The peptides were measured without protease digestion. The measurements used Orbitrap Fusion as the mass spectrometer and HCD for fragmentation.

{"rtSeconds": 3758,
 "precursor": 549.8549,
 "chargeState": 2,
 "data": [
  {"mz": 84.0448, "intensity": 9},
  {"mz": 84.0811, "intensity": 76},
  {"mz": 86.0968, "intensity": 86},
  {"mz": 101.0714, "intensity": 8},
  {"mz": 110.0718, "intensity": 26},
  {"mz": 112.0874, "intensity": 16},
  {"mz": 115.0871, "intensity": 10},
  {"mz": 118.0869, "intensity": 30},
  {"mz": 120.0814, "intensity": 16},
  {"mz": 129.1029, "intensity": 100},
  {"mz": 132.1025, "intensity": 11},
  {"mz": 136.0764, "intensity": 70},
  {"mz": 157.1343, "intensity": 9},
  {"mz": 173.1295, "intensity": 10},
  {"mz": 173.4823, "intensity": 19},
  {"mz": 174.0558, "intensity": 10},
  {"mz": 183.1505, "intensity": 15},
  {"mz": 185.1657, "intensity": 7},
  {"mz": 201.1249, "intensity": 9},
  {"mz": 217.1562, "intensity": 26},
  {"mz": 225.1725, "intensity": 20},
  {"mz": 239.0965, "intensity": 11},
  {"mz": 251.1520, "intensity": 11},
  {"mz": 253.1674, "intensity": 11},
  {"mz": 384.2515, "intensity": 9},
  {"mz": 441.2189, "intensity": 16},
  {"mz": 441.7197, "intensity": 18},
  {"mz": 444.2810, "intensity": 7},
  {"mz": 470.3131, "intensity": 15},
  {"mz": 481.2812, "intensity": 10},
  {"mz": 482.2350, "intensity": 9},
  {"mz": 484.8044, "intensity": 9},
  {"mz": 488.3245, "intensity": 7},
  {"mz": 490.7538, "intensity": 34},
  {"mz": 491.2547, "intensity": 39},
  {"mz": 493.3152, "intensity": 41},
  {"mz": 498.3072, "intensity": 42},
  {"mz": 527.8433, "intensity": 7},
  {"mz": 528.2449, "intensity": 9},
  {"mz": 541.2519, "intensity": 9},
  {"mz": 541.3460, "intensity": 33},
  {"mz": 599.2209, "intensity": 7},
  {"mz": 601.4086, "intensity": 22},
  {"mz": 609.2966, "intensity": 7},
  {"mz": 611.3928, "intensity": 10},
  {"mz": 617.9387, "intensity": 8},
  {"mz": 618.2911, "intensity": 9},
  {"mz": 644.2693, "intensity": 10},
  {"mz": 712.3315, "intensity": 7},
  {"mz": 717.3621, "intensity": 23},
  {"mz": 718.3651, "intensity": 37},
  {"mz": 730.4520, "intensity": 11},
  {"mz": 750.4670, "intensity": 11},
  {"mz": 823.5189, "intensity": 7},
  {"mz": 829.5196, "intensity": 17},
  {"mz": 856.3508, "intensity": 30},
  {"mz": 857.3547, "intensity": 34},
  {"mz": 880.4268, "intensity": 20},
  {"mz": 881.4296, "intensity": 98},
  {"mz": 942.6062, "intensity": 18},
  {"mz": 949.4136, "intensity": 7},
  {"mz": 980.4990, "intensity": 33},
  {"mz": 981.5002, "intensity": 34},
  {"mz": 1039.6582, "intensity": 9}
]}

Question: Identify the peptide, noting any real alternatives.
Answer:
- RLVEIRTVL - 99%

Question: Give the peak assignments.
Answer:
86.0968: immonium L/I
498.3072: b4+
541.3460: parent-NH3++
601.4086: y5+
942.6062: y8+
829.5196: y7+
112.0874: immonium R-NH3
470.3131: y4-H2O+
132.1025: y1+
730.4520: y6+
253.1674: b2-NH3+
750.4670: b6-NH3+
481.2812: b4-NH3+
611.3928: b5+
384.2515: b6++
84.0448: immonium E-H2O
488.3245: y4+

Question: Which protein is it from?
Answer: Neuroguidin (NGDN, Q8NEJ9), residues 88 to 96.

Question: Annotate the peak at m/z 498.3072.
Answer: m/z 498.3072 is identified as b4+, representing the first 4 residues (RLVE), charge 1+.